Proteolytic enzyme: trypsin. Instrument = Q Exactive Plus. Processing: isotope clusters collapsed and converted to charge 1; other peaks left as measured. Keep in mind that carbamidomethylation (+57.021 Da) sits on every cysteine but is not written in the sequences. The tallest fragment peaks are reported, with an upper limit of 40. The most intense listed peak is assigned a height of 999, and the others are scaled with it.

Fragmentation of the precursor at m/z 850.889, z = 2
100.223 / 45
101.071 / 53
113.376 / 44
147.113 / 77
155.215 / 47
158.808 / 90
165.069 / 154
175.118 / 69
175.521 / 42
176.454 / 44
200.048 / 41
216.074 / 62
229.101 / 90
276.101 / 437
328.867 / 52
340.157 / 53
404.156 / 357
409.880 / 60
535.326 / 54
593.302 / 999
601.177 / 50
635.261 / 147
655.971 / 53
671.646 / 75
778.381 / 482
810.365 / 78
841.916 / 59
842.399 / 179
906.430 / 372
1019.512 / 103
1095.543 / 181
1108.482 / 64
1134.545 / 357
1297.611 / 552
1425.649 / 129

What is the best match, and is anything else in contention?
M[Oxidation]QQYDLQGQPYGTR [99%]

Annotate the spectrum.
175.118 y1, 593.302 y5, 778.381 y7, 906.430 y8, 1019.512 y9, 1134.545 y10, 1297.611 y11, 1425.649 y12, 276.101 b2, 404.156 b3, 1108.482 b9, 340.157 b3-CH4SO, 101.071 imm. Q

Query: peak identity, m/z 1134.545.
At m/z 1134.545 the ion is y10, which denotes the last 10 residues (DLQGQPYGTR), charge 1+.

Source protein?
BOS complex subunit NCLN (NCLN, Q969V3), residues 51 to 64.

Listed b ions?
b2, b3 and b9.

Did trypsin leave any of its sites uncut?
None.